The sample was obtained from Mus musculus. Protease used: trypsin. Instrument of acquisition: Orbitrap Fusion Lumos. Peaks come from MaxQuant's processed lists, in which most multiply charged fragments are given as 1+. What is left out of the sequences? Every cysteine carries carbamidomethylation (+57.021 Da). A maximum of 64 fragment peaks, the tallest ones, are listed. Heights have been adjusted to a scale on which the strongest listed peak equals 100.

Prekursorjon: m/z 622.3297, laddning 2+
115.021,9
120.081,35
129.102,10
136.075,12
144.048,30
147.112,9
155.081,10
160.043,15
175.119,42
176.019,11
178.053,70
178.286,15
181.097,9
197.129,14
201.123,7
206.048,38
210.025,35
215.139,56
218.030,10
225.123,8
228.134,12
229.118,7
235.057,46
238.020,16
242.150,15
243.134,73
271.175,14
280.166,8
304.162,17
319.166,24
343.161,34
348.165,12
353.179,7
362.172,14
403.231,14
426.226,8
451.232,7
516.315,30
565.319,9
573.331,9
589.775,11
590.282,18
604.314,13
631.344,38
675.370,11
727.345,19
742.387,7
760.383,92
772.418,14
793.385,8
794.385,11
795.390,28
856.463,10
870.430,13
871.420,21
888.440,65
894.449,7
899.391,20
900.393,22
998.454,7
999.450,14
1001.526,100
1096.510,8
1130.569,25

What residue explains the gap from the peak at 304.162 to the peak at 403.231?
The separation is 99.069, consistent with valine (V) at residue mass 99.068.

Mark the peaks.
175.119 (y1) | 304.162 (y2) | 403.231 (y3) | 516.315 (y4) | 631.344 (y5) | 760.383 (y6) | 888.440 (y7) | 1001.526 (y8) | 1130.569 (y9) | 243.134 (b2) | 870.430 (y7-H2O) | 871.420 (y7-NH3) | 225.123 (b2-H2O) | 215.139 (a2) | 201.123 (internal DI-CO) | 229.118 (internal DI) | 242.150 (internal LQ)

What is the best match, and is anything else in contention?
LELQEDIVER
Certainty: high

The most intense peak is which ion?
m/z 1001.526 is identified as y8, representing the last 8 residues (LQEDIVER), charge 1+.

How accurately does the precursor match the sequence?
The theoretical m/z is 622.3301, which gives an error of -0.6 ppm.

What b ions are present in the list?
b2.

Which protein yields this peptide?
URB2 ribosome biogenesis 2 homolog (S. cerevisiae) (Urb2, E9Q7L1), residues 60 to 69.